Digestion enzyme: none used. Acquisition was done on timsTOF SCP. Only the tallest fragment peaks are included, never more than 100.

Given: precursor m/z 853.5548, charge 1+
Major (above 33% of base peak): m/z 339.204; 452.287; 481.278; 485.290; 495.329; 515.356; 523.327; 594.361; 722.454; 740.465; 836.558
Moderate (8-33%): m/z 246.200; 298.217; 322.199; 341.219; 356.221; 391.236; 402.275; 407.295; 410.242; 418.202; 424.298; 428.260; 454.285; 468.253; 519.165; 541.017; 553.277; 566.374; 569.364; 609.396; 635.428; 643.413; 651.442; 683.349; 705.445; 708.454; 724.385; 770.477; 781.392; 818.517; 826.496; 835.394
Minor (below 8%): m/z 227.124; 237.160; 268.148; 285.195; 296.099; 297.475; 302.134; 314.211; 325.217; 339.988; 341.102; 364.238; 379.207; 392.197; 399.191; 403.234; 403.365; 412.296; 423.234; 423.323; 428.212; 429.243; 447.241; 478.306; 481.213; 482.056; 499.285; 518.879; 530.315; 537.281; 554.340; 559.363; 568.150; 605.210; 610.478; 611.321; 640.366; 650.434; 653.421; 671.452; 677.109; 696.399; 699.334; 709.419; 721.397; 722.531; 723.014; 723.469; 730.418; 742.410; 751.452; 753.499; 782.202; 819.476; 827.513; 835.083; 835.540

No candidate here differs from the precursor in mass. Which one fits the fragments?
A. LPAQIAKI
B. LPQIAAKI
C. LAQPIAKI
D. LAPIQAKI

B

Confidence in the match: very high
Assignments: b3 339.204 | y4 402.275 | PQIA internal 410.242 | a4 424.298 | b4 452.287 | PQIAA internal 481.278 | a5 495.329 | y5 515.356 | b5 523.327 | a6 566.374 | b6 594.361 | y6 643.413 | b7 722.454 | b7 iso1 723.469 | y7 740.465 | precursor-H2O 835.540